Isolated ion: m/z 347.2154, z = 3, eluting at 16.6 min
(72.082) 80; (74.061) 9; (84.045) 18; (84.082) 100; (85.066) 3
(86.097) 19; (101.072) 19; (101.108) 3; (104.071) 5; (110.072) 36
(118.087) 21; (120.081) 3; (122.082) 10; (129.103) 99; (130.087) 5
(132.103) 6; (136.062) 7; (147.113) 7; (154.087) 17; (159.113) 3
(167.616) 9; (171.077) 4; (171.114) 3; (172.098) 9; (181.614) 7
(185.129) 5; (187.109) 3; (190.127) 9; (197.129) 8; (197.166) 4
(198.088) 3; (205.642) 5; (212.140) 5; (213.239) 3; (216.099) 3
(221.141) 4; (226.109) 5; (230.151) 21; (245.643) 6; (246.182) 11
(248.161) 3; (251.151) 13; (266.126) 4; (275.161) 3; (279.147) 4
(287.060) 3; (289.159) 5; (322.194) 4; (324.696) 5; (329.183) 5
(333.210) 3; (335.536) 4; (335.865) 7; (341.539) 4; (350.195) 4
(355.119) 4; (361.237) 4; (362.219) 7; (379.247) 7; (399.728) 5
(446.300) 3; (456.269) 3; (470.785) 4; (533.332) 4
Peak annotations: imm V (72.082) | imm T (74.061) | imm Q-NH3 (84.045) | imm K-NH3 (84.082) | imm L/I (86.097) | imm Q (101.072) | a1+ (101.108) | imm H (110.072) | y1+ (118.087) | b3-NH3++ (181.614) | b3++ (190.127) | b4-NH3++ (245.643) | y2+ (246.182) | b5-NH3++ (289.159) | y6-H2O++ (322.194) | precursor-NH3+++ (341.539) | b3-H2O+ (361.237) | b3-NH3+ (362.219) | b3+ (379.247) | y7++ (399.728) | y4+ (446.300) | y8++ (456.269) | y5+ (533.332)
Peptide matches:
1. KLHQSVTKV, confident
PTMs: none
Elemental formula: C46H82N14O13
Calculated monoisotopic mass: 1038.6186 Da
Intensity explained: 54%
Cleavages seen: 7 of 8
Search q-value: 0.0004
Protein: Conserved oligomeric Golgi complex subunit 5 (COG5, Q9UP83)
Residues: 586-594
Observed mass: 1038.624 Da
Order not fixed by the main ion series: V6-T7

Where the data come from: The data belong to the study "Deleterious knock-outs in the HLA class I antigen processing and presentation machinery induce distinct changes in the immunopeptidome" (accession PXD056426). The sample comes from Homo sapiens. Conditions of this sample: strain: HAP1; material: cultured cells; extract: HLA class I immunopeptides (W6/32 immunoprecipitation). The peptides under study were measured in the absence of a protease digestion step. Instrument: Q Exactive HF; fragmentation: HCD.